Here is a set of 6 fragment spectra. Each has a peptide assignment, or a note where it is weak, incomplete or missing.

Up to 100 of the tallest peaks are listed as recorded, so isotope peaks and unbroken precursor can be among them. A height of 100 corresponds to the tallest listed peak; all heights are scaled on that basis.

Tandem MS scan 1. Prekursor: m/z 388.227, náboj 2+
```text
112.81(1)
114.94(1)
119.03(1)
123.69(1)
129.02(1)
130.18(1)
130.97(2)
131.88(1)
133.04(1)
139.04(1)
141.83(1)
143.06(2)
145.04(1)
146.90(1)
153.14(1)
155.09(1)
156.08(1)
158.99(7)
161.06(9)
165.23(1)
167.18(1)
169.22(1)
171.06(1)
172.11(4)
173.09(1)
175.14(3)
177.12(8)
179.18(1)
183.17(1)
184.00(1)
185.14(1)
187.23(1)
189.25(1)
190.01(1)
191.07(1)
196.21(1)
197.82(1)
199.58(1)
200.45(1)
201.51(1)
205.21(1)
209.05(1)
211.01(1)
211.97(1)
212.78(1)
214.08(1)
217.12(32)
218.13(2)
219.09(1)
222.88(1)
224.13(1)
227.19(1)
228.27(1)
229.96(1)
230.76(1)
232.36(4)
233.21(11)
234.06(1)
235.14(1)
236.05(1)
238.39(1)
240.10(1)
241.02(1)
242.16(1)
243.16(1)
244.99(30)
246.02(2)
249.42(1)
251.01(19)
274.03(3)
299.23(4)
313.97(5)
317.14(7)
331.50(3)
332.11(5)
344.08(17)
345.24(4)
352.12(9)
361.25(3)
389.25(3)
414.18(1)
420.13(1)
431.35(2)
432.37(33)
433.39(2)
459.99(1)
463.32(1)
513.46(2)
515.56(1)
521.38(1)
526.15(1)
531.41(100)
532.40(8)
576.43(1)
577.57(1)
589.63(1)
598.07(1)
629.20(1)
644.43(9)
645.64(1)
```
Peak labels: y_1 (175.14), y_2 (232.36), y_4 (432.37), y_5 (531.41), y_6 (644.43), b_2 (244.99), b_3 (344.08), a_2 (217.12), y_4 isotope (433.39), y_5 isotope (532.40)
Shortlist:
1) MLVSIGR (highly likely, 95%)
Formula: C33H62N10O9S; Intensity explained: 61%; Bond coverage: 5 of 6; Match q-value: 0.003; Taxon: Bacillus subtilis; Order not fixed by the main ion series: S4-I5

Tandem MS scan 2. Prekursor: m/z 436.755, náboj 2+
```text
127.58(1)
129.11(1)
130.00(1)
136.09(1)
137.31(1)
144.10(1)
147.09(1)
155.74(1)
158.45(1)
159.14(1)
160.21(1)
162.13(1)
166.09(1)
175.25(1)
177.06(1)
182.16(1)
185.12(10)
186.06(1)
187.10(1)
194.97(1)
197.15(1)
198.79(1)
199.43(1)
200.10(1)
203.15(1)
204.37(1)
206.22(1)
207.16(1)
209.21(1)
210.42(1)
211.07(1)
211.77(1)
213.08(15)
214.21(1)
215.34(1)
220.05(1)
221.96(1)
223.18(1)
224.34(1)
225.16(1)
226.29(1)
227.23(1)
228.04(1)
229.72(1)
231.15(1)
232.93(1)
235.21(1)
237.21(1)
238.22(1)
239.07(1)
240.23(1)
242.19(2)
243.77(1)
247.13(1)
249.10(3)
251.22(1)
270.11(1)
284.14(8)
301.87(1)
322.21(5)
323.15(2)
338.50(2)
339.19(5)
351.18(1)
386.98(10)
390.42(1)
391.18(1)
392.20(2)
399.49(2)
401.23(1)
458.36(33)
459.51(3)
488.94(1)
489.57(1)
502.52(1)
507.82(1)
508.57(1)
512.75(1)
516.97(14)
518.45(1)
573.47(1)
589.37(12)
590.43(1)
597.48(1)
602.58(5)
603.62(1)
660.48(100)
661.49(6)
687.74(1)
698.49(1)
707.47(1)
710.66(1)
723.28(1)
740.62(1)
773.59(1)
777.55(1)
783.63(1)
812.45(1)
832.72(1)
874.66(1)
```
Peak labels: y_4 (458.36), y_5 (589.37), y_6 (660.48), b_2 (213.08), b_3 (284.14), a_2 (185.12), y_4 isotope (459.51), y_5 isotope (590.43), y_6 isotope (661.49)
Shortlist:
1) VIAMPSVR (more likely than not, 80%)

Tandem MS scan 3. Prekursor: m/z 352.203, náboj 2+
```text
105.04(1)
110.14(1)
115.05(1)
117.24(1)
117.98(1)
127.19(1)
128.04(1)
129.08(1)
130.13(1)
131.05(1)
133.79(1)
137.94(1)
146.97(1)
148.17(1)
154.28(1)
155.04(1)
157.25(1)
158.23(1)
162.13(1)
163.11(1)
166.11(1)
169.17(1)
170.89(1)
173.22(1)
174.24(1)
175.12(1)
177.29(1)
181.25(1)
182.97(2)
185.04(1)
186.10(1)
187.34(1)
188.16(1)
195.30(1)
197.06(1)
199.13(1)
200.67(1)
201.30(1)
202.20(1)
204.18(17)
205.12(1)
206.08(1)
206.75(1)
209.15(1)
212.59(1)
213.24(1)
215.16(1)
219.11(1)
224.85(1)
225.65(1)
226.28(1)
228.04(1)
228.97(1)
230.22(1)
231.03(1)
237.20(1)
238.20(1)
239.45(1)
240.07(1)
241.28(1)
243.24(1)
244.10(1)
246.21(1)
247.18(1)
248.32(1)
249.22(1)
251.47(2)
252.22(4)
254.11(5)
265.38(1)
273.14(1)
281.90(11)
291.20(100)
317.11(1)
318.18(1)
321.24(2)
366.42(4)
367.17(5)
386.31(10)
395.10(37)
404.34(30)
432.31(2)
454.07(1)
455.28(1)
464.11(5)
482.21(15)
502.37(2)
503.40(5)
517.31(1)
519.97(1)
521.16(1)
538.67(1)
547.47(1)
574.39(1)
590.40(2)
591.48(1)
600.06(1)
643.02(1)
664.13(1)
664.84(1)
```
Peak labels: y_2 (204.18), y_3 (291.20), y_4 (404.34), y_5 (503.40), y_5^2+ (252.22), y_4-H2O (386.31), b_2-H2O (182.97), b_5-H2O (482.21)
Shortlist:
1) EAVLSGK (highly likely, 95%)
Formula: C30H54N8O11; Intensity explained: 64%; Bond coverage: 4 of 6; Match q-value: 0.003; Taxon: Bacillus subtilis; Order not fixed by the main ion series: E1-A2, G6-K7

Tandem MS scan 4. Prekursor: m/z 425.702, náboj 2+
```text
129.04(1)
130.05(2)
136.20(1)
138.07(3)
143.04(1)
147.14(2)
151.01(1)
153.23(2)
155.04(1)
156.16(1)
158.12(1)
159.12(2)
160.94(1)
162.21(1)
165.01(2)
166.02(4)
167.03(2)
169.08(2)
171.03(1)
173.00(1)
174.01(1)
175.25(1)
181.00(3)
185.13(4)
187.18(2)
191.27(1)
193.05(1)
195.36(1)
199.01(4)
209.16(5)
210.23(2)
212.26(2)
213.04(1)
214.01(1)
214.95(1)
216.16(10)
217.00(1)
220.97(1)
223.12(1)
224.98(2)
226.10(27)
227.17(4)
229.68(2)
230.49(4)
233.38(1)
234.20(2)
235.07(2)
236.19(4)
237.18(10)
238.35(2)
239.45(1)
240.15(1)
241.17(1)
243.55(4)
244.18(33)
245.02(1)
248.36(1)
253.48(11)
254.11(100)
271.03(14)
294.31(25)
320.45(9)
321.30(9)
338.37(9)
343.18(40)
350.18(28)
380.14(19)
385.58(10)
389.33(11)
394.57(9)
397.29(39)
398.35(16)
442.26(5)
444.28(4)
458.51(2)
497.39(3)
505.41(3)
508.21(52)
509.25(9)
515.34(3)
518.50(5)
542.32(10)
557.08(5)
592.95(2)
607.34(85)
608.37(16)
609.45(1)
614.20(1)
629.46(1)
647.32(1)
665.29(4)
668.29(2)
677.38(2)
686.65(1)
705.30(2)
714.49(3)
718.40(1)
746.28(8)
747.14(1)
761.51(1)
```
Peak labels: y_2 (294.31), y_4 (508.21), y_5 (607.34), b_2 (244.18), b_3 (343.18), b_4 (442.26), b_5 (557.08), y_1-NH3 (130.05), b_2-H2O (226.10), a_2 (216.16), y_4 isotope (509.25), y_5 isotope (608.37)
Shortlist:
1) NEVVDM(ox)K (about even, 55%)

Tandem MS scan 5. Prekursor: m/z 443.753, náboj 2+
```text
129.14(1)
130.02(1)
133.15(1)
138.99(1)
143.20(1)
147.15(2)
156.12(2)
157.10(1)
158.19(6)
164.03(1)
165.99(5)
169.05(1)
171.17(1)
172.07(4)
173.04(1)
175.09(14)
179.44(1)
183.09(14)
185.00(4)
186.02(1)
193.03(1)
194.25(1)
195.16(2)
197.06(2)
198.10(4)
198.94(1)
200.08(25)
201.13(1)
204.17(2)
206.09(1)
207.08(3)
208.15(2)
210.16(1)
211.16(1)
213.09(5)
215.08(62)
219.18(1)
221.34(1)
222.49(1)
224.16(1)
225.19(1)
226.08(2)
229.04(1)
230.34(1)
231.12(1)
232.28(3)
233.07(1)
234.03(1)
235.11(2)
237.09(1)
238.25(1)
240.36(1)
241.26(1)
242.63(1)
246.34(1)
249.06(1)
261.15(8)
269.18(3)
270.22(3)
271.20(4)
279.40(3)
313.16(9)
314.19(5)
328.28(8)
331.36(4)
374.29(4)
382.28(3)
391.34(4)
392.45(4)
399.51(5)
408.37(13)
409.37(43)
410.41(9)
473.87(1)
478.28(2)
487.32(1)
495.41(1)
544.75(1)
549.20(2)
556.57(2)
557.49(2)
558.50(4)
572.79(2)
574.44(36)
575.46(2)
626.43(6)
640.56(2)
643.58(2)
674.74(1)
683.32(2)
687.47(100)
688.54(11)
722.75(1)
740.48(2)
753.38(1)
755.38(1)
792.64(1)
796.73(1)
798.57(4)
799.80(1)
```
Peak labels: y_3 (261.15), y_4 (374.29), y_6 (574.44), y_7 (687.47), y_8^2+ (408.37), b_2 (200.08), b_3 (313.16), b_6 (626.43), b_7 (683.32), y_8-NH3 (798.57), b_2-NH3 (183.09), a_2 (172.07), y_6 isotope (575.46), y_7 isotope (688.54)
Shortlist:
1) AQIEALGGK (highly likely, 90%)
Formula: C38H67N11O13; Intensity explained: 46%; Bond coverage: 6 of 8; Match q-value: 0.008; Taxon: Bacillus subtilis; Order not fixed by the main ion series: E4-A5, G8-K9

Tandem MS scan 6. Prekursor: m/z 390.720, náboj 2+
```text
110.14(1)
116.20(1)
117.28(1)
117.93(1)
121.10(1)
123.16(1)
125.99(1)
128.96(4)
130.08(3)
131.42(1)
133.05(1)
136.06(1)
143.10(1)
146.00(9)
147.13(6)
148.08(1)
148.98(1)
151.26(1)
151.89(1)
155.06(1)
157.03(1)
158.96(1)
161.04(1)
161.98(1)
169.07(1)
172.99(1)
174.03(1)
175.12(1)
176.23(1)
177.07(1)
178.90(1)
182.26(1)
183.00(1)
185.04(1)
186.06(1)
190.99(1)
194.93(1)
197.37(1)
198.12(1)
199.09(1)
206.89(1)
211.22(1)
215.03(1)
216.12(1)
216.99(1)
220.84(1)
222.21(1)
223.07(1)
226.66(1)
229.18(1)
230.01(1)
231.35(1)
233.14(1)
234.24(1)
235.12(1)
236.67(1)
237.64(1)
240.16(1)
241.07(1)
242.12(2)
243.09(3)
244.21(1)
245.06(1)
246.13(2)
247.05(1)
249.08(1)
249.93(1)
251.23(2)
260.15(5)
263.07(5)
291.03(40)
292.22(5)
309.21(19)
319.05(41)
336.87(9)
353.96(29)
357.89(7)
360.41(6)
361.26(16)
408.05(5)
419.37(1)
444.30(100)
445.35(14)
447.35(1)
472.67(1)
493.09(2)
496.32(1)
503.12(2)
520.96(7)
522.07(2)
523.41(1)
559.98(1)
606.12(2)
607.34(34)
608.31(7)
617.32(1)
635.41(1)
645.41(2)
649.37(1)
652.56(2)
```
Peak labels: no assignments
Shortlist: no peptide assigned

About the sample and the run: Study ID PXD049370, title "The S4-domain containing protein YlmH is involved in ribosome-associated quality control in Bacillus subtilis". Sampled organism(s): Bacillus subtilis subsp. subtilis str. 168. The sample: strain: 168; material: cells; medium: LB; extract: anti-FLAG affinity pull-down, in-gel tryptic digest. For digestion, trypsin was used. The instrument in this experiment was Q Exactive Plus. MS2 resolution: low (0.5 m/z tolerance).